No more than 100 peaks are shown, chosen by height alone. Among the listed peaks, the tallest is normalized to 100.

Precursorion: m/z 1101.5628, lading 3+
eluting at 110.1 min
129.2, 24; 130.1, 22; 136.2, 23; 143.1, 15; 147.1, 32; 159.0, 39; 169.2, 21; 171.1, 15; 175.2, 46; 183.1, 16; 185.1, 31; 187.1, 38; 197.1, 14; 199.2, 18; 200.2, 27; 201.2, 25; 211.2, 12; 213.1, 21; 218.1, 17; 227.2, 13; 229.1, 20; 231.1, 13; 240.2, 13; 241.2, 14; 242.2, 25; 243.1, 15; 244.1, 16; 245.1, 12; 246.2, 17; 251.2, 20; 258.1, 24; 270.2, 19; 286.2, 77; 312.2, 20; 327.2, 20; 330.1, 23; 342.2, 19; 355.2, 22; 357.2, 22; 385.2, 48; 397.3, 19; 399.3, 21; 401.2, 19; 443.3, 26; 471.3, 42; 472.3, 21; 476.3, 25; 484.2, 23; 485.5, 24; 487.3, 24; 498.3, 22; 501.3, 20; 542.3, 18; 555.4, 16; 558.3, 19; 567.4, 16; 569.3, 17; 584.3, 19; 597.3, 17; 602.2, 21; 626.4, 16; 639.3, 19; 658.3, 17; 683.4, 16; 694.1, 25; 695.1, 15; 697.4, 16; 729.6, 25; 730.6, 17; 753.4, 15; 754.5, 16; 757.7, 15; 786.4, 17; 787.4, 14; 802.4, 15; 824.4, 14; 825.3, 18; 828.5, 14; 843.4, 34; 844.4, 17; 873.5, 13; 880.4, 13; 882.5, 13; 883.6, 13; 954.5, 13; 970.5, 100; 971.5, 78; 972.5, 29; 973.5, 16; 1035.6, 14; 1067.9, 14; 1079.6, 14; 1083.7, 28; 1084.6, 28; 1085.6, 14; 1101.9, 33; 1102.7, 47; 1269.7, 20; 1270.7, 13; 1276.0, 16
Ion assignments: 159.0 (immonium W), 175.2 (y1), 187.1 (b2), 229.1 (y2-NH3), 246.2 (y2), 286.2 (b3), 357.2 (a4), 385.2 (b4), 399.3 (y4-NH3), 487.3 (y5), 498.3 (b5), 542.3 (y10(2+)), 683.4 (b7), 754.5 (b8), 802.4 (y7), 873.5 (y8), 882.5 (b10), 970.5 (y9), 971.5 (y9 iso1), 1083.7 (y10), 1269.7 (y11), 1270.7 (y11 iso1)
Proposed sequence: DAVVLNAAGAMVAHAGLASDAQWLPAWEAGLAR (prob. 0.90)
Elemental formula: C147H228N42O43S | Intensity explained: 31% | Species: Mycolicibacterium smegmatis | Residues whose order the peaks leave open: D1-A2, N6-A7, G9-A10, M11-Q22, W27-E28, A29-L31

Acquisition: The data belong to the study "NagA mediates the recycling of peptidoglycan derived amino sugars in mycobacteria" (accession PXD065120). In terms of species, the sample is from Mycolicibacterium smegmatis. Conditions of this sample: material: whole cells; medium: Middlebrook 7H9; time: mid-exponential phase (OD600 0.8); genotype: wild type. Digestion enzyme: trypsin. Which instrument? Orbitrap Fusion. Low-resolution MS/MS; allow 0.5 m/z on fragment masses.